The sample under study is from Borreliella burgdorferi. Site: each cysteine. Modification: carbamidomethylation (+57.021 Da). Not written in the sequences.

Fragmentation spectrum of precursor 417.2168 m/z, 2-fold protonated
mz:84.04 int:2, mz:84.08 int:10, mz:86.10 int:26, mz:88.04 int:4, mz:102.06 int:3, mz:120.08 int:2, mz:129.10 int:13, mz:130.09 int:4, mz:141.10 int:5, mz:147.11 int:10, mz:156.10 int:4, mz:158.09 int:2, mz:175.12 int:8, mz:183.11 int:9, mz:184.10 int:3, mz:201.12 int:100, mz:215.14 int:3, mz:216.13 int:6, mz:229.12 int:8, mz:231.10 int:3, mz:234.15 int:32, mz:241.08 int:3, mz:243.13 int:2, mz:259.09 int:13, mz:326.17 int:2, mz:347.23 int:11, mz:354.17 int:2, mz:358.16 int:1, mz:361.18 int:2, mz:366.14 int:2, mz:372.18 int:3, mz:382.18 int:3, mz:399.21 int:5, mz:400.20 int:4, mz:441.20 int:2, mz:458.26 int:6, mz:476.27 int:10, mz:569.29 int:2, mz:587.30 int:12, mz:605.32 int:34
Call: N[Deamidated]LEEIKS (99%)
Modified residues: deamidation on N1
Formula: C35H60N8O15
Monoisotopic mass: 832.4178 Da
Error: +1.5 ppm
Matched intensity: 78%
Cleavages seen: 4 of 6
Precursor neutral mass: 832.419 Da
Order taken from the database: N1-L2, K6-S7
Matched peaks:
84.04,immonium E-H2O
84.08,immonium K-NH3
86.10,immonium L/I
88.04,a1
102.06,immonium E
201.12,a2
215.14,LE-CO internal
216.13,y2-H2O
229.12,b2
231.10,EE-CO internal
234.15,y2
241.08,EE-H2O internal
243.13,LE internal
259.09,EE internal
347.23,y3
354.17,LEE-H2O internal
358.16,b3
372.18,LEE internal
458.26,y4-H2O
476.27,y4
587.30,y5-H2O
605.32,y5